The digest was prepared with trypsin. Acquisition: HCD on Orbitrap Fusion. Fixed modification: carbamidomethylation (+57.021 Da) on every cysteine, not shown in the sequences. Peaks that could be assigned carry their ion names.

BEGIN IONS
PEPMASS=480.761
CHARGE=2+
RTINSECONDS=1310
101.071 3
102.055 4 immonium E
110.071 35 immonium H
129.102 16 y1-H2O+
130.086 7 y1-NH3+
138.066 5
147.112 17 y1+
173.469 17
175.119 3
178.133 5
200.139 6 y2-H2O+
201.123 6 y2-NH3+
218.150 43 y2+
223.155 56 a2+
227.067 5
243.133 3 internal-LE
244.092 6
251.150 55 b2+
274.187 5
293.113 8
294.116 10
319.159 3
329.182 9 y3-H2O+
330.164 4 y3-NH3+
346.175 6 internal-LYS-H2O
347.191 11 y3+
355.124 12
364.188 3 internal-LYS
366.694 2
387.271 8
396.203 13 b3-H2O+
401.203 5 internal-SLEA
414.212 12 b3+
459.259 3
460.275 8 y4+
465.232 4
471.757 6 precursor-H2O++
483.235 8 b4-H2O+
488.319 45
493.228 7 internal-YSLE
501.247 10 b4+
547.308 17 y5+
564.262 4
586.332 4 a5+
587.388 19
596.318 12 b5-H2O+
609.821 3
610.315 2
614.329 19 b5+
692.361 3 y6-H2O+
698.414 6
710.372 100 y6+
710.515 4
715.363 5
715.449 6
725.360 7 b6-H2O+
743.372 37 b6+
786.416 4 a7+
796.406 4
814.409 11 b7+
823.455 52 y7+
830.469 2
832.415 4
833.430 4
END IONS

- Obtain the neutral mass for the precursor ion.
  A neutral mass of 959.507 Da follows from (m/z − 1.00728) × 2.

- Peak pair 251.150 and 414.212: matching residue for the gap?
  The gap amounts to 163.062; the matching residue is tyrosine (Y) at residue mass 163.063.

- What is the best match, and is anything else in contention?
  HLYSLEAK 0.99
Apparently also in the isolation window: EDQVTIVR, 2+, precursor 480.26. Ions: y1+ 175.12, y2+ 274.19, y3+ 387.27, y4+ 488.32, y5+ 587.39, y6+ 715.45, y7+ 830.47